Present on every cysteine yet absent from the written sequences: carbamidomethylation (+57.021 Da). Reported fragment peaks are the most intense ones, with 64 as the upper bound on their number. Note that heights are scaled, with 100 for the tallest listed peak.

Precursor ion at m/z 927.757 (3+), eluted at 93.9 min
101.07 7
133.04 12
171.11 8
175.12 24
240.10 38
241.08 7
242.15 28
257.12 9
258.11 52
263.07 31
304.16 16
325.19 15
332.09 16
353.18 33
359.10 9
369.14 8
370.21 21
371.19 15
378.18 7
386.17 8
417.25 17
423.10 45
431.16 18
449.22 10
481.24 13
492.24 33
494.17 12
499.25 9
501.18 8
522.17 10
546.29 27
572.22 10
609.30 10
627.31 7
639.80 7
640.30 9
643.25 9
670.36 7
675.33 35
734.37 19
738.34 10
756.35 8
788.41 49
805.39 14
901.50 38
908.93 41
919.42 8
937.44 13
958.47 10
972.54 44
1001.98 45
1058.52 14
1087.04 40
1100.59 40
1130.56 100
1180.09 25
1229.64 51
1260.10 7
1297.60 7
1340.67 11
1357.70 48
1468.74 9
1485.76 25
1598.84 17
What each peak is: 175.12 (y1), 304.16 (y2), 492.24 (y4), 908.93 (y15 2+), 958.47 (y16 2+), 1001.98 (y17 2+), 1058.52 (y18 2+), 1087.04 (y19 2+), 1130.56 (y20 2+), 1180.09 (y21 2+), 1260.10 (y22 2+), 263.07 (b2), 423.10 (b3), 522.17 (b4), 359.10 (b3-CH4SO), 494.17 (a4), 133.04 (immonium C(cam))
Best candidate: M[+15.9949]DCVSGLSVPEVLEEDRELDSTER
Assignment confidence: 90%
Calculated mass: 2780.2481 Da; Intensity explained: 35%; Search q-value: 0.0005; Protein: Inositol 1,4,5-trisphosphate-gated calcium channel ITPR3 (ITPR3, Q14573); Protein positions: 2430-2453; Taxon: Homo sapiens; Residues the ladder does not order: M1-D2, P10-D20, S21-T22

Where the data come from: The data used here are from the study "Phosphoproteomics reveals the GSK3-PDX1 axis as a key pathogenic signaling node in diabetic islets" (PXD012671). The study covers Homo sapiens and Mus musculus. Conditions of this sample: material: pancreatic islets. Digestion protease: trypsin. Mass spectrometer Q Exactive, fragmentation HCD.